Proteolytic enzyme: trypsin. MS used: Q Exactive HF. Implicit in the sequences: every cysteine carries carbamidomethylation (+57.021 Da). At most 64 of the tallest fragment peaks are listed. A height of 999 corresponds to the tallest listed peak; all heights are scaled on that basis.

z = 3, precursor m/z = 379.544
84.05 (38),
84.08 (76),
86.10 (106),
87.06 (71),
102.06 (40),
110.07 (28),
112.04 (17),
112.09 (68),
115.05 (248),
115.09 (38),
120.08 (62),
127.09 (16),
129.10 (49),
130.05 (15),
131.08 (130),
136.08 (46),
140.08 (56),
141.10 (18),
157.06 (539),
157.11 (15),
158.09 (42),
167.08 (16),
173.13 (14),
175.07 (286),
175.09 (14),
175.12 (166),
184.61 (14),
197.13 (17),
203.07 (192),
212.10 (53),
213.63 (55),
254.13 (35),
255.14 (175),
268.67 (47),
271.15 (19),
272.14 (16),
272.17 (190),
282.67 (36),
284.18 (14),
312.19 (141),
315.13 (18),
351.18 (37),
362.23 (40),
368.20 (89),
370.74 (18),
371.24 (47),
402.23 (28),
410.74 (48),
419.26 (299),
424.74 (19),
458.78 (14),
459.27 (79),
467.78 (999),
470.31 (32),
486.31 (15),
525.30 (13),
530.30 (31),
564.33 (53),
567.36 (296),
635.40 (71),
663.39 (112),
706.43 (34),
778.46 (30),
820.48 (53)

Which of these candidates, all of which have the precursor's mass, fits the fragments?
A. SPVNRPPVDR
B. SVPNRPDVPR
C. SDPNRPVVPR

C

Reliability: firm
Ion assignments:
- Imm-N, 87.06
- Imm-R-NH3, 112.09
- y1-H2O, 157.11
- y1-NH3, 158.09
- a2, 175.07
- y1, 175.12
- internal PV, 197.13
- b2, 203.07
- internal PN, 212.10
- y2-NH3, 255.14
- internal NR, 271.15
- y2, 272.17
- y5²⁺, 284.18
- y8³⁺, 312.19
- y6²⁺, 362.23
- internal PNR, 368.20
- y3, 371.24
- y7-NH3²⁺, 410.74
- y7²⁺, 419.26
- y8-NH3²⁺, 459.27
- y8²⁺, 467.78
- y4, 470.31
- y9²⁺, 525.30
- internal PNRPV, 564.33
- y5, 567.36
- internal PNRPVV, 663.39
- y6-NH3, 706.43
- y7-NH3, 820.48